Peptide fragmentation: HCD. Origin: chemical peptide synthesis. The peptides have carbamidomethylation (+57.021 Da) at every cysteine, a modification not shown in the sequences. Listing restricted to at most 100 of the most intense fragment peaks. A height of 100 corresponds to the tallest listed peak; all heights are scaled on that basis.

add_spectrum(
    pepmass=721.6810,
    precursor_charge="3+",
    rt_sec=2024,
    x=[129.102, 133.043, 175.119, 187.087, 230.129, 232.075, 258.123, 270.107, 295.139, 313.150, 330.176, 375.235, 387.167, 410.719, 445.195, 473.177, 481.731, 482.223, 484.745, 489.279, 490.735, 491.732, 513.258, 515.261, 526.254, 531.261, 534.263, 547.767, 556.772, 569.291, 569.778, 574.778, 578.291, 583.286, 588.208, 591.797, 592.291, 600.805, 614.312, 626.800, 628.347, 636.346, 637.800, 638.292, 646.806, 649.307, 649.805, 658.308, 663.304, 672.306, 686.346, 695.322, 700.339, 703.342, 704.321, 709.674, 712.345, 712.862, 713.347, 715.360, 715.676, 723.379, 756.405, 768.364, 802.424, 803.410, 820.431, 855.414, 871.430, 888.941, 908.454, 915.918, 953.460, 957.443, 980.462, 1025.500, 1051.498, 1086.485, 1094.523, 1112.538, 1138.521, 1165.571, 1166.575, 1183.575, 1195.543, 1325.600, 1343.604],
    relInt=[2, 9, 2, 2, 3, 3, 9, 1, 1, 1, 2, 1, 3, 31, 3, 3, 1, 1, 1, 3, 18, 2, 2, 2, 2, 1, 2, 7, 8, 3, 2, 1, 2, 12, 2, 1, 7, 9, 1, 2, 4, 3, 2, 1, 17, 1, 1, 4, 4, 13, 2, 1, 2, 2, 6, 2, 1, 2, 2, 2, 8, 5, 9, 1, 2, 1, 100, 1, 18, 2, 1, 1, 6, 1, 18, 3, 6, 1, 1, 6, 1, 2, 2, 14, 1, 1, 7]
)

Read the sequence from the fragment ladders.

The precursor appears at m/z 721.6810 with charge 3+; its neutral mass is 2162.021 Da.

The y ions, taken from the C-terminus, build up from water plus a proton (19.018):
y1 175.119: +156.101 = R
y3 375.235: +200.116 = a mass that would fit L/I + S, or T + V
y4 489.279: +114.044 = N
y5 636.346: +147.067 = F
y6 723.379: +87.033 = S
y7 820.431: +97.052 = P
y8 980.462: +160.031 = C(+57.02)
y9 1051.498: +71.036 = A
y10 1138.521: +87.023 = S
y11 1195.543: +57.022 = G
Last y -> MH+ (whole peptide): 967.49 = a gap, not read here

b series | from N-terminus | start H+ (1.007):
b2 258.123: +257.116 = a mass that would fit A + W, or E + Q
b3 387.167: +129.044 = E
b4 515.261: +128.094 = K
b5 628.347: +113.086 = L/I
b6 756.405: +128.058 = Q
b7 871.430: +115.025 = D
b9 1025.500: +154.070 = a mass that would fit G + P
b10 1112.538: +87.038 = S
b11 1183.575: +71.037 = A
b12 1343.604: +160.029 = C(+57.02)

Between the cleavages of b 871.430 and y 1195.543, by the precursor mass: 97.06 = P

Reading, N- to C-terminus: [gap 257.116]EKLQDPGSACPSFN[gap 200.116]R (unresolved stretches are given as masses). Any L could be I.

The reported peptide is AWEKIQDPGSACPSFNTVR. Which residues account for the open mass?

AW accounts for the 257.116 gap (calc. 257.116).
TV accounts for the 200.116 gap (calc. 200.116).
Peptide mass: 2162.021 Da (calculated).

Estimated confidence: very strong, 99%
Interpreted peaks: 133.043 -> imm C(cam) | 175.119 -> y1 | 230.129 -> a2 | 232.075 -> internal AC | 258.123 -> b2 | 270.107 -> internal DPG | 313.150 -> internal PGSA | 375.235 -> y3 | 387.167 -> b3 | 410.719 -> y7++ | 481.731 -> y8-H2O++ | 482.223 -> y8-NH3++ | 484.745 -> b8++ | 489.279 -> y4 | 490.735 -> y8++ | 513.258 -> b9++ | 515.261 -> b4 | 526.254 -> y9++ | 547.767 -> b10-H2O++ | 556.772 -> b10++ | 583.286 -> b11-H2O++ | 592.291 -> b11++ | 628.347 -> b5 | 636.346 -> y5 | 637.800 -> y12-H2O++ | 638.292 -> y12-NH3++ | 646.806 -> y12++ | 663.304 -> b12-H2O++ | 672.306 -> b12++ | 704.321 -> y13++ | 715.676 -> prec-H2O+++ | 723.379 -> y6 | 756.405 -> b6 | 802.424 -> y7-H2O | 803.410 -> y7-NH3 | 820.431 -> y7 | 871.430 -> b7 | 888.941 -> y16++ | 953.460 -> y17++ | 980.462 -> y8 | 1025.500 -> b9 | 1051.498 -> y9 | 1094.523 -> b10-H2O | 1112.538 -> b10 | 1138.521 -> y10 | 1165.571 -> b11-H2O | 1166.575 -> b11-H2O M+1 | 1183.575 -> b11 | 1195.543 -> y11 | 1325.600 -> b12-H2O | 1343.604 -> b12